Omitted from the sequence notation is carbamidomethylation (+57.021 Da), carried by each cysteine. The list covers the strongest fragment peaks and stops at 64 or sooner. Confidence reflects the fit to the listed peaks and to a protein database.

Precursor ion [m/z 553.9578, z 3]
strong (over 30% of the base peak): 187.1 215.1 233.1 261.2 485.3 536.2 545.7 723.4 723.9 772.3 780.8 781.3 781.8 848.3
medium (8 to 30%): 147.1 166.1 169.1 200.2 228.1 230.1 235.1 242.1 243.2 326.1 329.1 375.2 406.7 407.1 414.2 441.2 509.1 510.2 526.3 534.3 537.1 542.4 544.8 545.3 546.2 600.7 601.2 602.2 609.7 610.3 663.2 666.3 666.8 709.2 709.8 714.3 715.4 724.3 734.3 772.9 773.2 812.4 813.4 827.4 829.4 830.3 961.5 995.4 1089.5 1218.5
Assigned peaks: 147.1 = y1, 187.1 = a2, 215.1 = b2, 243.2 = y4²⁺, 329.1 = b3, 407.1 = y10³⁺, 414.2 = y7²⁺ or a4, 485.3 = y4, 545.7 = y9²⁺, 610.3 = y10²⁺, 666.3 = y11²⁺, 714.3 = y6, 723.9 = y12²⁺, 780.8 = y13²⁺, 827.4 = y7, 1089.5 = y9, 1218.5 = y10
Putative IDs: {"VDNLEDFLNDPLKK": 0.99}
Monoisotopic mass: 1658.8516 Da | Explained intensity: 31% | Bonds covered: 9 of 13 | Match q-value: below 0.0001 | From protein: General transcription factor 3C polypeptide 1 (Gtf3c1, Q8K284) | Position in protein: 923-936 | Protein's organism: Mus musculus

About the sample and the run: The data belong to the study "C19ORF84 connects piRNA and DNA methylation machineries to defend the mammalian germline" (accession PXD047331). This sample is of Mus musculus origin. Enzyme used for proteolysis: trypsin. Note that the data were acquired on Orbitrap Fusion Lumos with HCD fragmentation. Expect fragment mass errors of up to 0.5 m/z.